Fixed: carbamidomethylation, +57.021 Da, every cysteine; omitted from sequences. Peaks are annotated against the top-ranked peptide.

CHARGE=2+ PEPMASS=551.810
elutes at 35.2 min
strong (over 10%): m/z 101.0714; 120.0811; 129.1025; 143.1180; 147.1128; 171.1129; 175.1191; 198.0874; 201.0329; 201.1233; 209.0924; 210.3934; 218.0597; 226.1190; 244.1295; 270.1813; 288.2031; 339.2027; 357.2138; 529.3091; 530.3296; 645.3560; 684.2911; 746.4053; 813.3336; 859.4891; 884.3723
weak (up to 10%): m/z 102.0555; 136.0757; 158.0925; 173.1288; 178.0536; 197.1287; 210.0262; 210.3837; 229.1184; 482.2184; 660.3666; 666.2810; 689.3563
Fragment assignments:
* 175.1191 = y1 +R
* 288.2031 = y2 +L
* 530.3296 = y4 +LE
* 645.3560 = y5 +D
* 746.4053 = y6 +T
* 859.4891 = y7 +L
* 244.1295 = b2 +DK
* 357.2138 = b3 +L
* 158.0925 = y1-NH3
* 226.1190 = b2-H2O
* 339.2027 = b3-H2O
* 201.1233 = int DL-CO
* 229.1184 = int DL
* 102.0555 = imm E
Ranked matches:
1) DKLTDLELR (99%)
Elemental formula: C47H83N13O17
Explained intensity: 47%
Bond coverage: 6 of 8
Precursor neutral mass: 1101.605 Da
Residues whose order the peaks leave open: D1-K2, L6-E7

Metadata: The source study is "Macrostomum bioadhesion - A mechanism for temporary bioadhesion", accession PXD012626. The sample was sourced from Macrostomum lignano. Sample details: strain: DV1; material: tail tissue; extract: deglycosylated. The digesting enzyme was trypsin. MS2 spectra: HCD, acquired on Q Exactive.